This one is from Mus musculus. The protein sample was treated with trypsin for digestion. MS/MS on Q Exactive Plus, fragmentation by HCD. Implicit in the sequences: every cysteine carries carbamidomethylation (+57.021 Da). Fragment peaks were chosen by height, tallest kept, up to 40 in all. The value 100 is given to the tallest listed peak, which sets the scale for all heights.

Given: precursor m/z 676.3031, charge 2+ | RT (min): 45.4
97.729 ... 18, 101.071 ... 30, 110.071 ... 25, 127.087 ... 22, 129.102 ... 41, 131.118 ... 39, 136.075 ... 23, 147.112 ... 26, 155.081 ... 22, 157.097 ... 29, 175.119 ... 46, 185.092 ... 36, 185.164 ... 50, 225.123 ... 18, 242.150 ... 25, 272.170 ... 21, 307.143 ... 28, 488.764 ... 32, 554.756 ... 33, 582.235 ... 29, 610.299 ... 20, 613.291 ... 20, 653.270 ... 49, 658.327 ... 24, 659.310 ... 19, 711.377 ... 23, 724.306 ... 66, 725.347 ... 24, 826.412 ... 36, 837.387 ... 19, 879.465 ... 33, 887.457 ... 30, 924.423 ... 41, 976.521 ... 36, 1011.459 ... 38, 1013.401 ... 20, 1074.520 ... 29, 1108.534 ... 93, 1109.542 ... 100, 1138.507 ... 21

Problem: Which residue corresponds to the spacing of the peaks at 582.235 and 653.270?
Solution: Gap of 71.035 observed, consistent with residue mass 71.037 for alanine (A).

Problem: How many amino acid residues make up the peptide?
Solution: 14 residues.

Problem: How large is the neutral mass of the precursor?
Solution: The m/z less the proton mass (1.00728), all multiplied by 2, is 1350.592 Da.

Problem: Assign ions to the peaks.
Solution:
129.102	y1-H2O
147.112	y1
307.143	y2
554.756	y11++
582.235	y5
653.270	y6
724.306	y7
837.387	y8
924.423	y9
1011.459	y10

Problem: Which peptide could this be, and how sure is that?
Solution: GDAPSSLAASGMCK (high, 99%)

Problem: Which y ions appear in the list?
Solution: y1, y2, y5, y6, y7, y8, y9, y10 and y11.

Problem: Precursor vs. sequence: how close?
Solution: The expected m/z is 676.3027, making the error +0.6 ppm.

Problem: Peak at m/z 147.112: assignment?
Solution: Ion: y1. m/z: 147.112. Corresponds to the last residue (K), charge 1+.

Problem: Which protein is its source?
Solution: GTPase-activating Rap/Ran-GAP domain-like protein 3 (Garnl3, Q3V0G7), residues 485 to 498.